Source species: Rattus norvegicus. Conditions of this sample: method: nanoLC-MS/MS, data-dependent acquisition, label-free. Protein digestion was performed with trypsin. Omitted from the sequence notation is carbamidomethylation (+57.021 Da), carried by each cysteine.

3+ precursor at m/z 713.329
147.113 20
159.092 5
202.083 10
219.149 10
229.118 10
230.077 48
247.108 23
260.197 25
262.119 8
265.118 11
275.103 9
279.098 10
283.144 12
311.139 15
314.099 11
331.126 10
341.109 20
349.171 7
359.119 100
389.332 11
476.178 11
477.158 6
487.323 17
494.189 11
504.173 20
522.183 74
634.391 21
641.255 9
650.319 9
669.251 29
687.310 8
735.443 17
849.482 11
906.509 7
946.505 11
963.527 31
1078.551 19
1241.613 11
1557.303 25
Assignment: (carb)-EGEYFVEYDGGNTFNILK [90%]
Monoisotopic mass: 2136.9640 Da; Matched intensity: 80%; Bond coverage: 14 of 17; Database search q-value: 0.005; Precursor neutral mass: 2136.965 Da; Order not shown by the fragments: E1-G2, V6-E7, N15-I16
Assignments: b(3) at 359.119, b(4) at 522.183, b(2) at 230.077, y(9) at 963.527, b(5) at 669.251, y(2) at 260.197, y(5) at 634.391, b(3)-H2O at 341.109, y(1) at 147.113, b(4)-H2O at 504.173, y(10) at 1078.551, y(4) at 487.323, y(6) at 735.443, internal YF at 311.139, internal YF-CO at 283.144, y(7) at 849.482, a(4) at 494.189, y(9)-NH3 at 946.505, y(11) at 1241.613, internal YD at 279.098, a(2) at 202.083, a(3) at 331.126, internal VE at 229.118, a(5) at 641.255, internal FN at 262.119, y(8) at 906.509